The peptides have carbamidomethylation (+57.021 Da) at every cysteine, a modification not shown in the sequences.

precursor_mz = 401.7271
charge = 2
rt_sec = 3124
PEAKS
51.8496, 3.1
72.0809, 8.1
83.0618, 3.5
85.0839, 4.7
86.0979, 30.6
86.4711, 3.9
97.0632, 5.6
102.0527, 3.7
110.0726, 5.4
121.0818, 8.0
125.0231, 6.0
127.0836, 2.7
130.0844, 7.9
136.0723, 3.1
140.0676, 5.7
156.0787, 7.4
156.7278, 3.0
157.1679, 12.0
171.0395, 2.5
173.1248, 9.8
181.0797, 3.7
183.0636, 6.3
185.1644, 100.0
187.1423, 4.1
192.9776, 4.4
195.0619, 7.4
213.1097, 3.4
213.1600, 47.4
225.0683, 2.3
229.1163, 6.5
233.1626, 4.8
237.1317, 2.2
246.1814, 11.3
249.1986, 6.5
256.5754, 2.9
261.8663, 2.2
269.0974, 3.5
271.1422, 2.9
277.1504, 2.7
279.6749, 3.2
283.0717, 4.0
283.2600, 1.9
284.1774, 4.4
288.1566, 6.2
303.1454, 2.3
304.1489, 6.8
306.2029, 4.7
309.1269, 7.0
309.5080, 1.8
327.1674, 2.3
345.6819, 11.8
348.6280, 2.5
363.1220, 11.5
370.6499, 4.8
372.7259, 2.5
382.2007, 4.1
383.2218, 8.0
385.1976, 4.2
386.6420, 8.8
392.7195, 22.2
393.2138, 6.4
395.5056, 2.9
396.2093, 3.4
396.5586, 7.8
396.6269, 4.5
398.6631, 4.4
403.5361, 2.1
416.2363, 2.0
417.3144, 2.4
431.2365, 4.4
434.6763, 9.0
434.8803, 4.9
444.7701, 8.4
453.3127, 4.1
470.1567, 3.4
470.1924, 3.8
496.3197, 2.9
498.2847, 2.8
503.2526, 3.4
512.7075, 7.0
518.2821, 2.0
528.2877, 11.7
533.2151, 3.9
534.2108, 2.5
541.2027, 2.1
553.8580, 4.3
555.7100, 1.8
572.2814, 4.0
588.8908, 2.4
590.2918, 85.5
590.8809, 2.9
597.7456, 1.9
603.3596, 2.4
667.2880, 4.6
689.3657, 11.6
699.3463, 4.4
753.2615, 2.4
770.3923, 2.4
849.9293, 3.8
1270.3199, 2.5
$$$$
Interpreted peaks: 156.0787 [y1], 303.1454 [y2], 416.2363 [y3], 503.2526 [y4], 590.2918 [y5], 689.3657 [y6], 213.1600 [b2], 572.2814 [y5-18], 185.1644 [a2], 392.7195 [parent-18^2], 393.2138 [parent-17^2], 288.1566 [internal SSL], 72.0809 [immonium V], 86.0979 [immonium L/I], 110.0726 [immonium H]
ID: LVSSLFH (prob. 98%)
PTMs: none; Chemical formula: C38H59N9O10; Monoisotopic mass: 801.4385 Da; Mass error: +1.4 ppm; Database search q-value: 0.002; Source protein: Vacuolar protein sorting-associated protein 4 (L484_022368, W9QRN7); Protein positions: 211-217

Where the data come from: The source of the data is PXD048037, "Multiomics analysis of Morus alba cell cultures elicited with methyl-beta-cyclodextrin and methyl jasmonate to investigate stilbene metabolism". Material from Morus alba was analysed. Experimental condition: material: suspension culture cells; extract: total protein, phenol extraction, tryptic digest. Proteolysis: trypsin. Fragmentation: CID; instrument: 6550 iFunnel Q-TOF LC/MS.